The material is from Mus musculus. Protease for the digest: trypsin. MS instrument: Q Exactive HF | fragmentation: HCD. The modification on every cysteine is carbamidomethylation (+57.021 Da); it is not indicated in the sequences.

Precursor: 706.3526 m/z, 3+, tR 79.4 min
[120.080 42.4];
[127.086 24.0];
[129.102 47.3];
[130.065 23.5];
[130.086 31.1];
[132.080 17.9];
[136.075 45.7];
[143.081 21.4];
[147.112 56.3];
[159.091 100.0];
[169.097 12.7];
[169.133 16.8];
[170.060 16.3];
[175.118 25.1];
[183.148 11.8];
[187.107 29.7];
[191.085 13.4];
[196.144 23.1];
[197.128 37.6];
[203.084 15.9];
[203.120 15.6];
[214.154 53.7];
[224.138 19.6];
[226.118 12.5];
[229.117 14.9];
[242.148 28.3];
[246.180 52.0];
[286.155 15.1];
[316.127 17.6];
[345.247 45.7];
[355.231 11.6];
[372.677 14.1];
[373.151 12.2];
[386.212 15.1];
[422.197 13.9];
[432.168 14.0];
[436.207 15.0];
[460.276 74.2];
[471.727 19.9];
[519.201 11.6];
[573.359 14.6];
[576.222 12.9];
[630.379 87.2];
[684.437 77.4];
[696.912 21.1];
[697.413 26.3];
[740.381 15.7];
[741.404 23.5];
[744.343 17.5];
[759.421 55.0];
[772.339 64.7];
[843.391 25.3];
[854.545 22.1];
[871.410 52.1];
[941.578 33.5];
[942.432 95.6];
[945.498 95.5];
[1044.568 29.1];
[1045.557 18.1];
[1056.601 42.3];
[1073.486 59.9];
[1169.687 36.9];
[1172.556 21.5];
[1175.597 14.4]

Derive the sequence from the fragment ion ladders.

The 3+ precursor ion, m/z 706.3526, has neutral mass 2116.036 Da.

y series, read from the C-terminus, starting from water plus a proton (19.018):
y1 147.112: +128.094 = K
y2 246.180: +99.068 = V
y3 345.247: +99.067 = V
y4 460.276: +115.029 = maybe D
y5 573.359: +113.083 = L/I
y6 630.379: +57.020 = G
y7 759.421: +129.042 = E
y8 945.498: +186.077 = W
y9 1044.568: +99.070 = V
y10 1175.597: +131.029 = M
Last y ion to MH+: 941.45 = a gap, left open

b-ion ladder, read starting at the N-terminus, from a single proton (1.007):
b? 432.168: +431.161 = a gap, left open
b? 519.201: +87.033 = S
b? 576.222: +57.021 = G
b? 772.339: +196.117 = a gap that could be P + V
b? 871.410: +99.071 = V
b? 1073.486: +202.076 = a gap that could be A + M, or D + S, or T + T
b? 1172.556: +99.070 = V

From b 871.410, y 1175.597 and the neutral mass: 71.04 = A

Together the steps give (431.161 Da)SG(196.117 Da)VAMVWEGL(115.029 Da)VVK, with each open stretch written as its mass. Leu and Ile weigh the same, so both are written L.

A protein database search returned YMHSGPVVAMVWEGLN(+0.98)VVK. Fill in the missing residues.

YMH weighs 431.163, for the gap of 431.161.
PV weighs 196.121, for the gap of 196.117.
N(+0.98) weighs 115.027, for the gap of 115.029.
The peptide's calculated mass is 2116.049 Da.

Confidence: 0.99
Labelled peaks:
  129.102 y1-H2O
  130.086 y1-NH3
  136.075 imm. Y
  147.112 y1
  159.091 imm. W
  169.133 internal PV-CO
  197.128 internal PV
  203.084 internal AM
  229.117 internal LN(+0.98)
  246.180 y2
  286.155 internal VW
  316.127 internal WE
  345.247 y3
  373.151 internal WEG
  432.168 b3
  436.207 b8^2
  460.276 y4
  471.727 b9^2
  519.201 b4
  573.359 y5
  576.222 b5
  630.379 y6
  741.404 y7-H2O
  744.343 b13^2
  759.421 y7
  772.339 b7
  871.410 b8
  945.498 y8
  1044.568 y9
  1073.486 b10
  1172.556 b11
  1175.597 y10